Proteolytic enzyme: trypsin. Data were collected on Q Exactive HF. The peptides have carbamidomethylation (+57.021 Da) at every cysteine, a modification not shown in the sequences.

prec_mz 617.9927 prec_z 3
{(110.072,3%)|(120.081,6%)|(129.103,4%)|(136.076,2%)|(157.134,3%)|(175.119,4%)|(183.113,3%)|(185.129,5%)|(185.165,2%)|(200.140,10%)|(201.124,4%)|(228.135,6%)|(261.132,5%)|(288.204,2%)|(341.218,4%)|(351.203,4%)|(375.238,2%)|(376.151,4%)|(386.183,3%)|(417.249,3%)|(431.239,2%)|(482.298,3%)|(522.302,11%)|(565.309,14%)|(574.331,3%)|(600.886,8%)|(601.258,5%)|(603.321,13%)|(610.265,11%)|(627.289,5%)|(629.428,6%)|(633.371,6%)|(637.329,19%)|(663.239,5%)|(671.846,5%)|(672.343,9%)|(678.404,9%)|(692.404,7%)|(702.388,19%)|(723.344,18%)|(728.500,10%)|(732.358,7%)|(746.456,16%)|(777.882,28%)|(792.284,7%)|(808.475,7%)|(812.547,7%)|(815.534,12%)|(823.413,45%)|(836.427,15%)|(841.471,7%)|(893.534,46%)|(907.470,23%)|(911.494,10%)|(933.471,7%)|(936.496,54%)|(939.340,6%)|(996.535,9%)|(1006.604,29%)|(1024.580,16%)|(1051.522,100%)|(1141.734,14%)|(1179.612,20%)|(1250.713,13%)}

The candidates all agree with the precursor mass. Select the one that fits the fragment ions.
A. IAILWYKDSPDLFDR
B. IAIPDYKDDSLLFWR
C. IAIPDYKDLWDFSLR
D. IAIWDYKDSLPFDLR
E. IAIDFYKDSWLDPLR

Chosen: C (IAIPDYKDLWDFSLR). Matched b and y ions per candidate: 3 for A, 7 for B, 12 for C, 5 for D and 5 for E.

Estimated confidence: secure, 99%
Peaks accounted for:
  175.119 y1+
  288.204 y2+
  375.238 y3+
  522.302 y4+
  637.329 y5+
  823.413 y6+
  936.496 y7+
  1051.522 y8+
  1179.612 y9+
  671.846 y10++
  777.882 y12++
  185.129 b2+
  157.134 a2+
  183.113 internal SL-H2O
  201.124 internal SL
  376.151 internal PDY
  732.358 internal PDYKDL
  120.081 immonium F
  136.076 immonium Y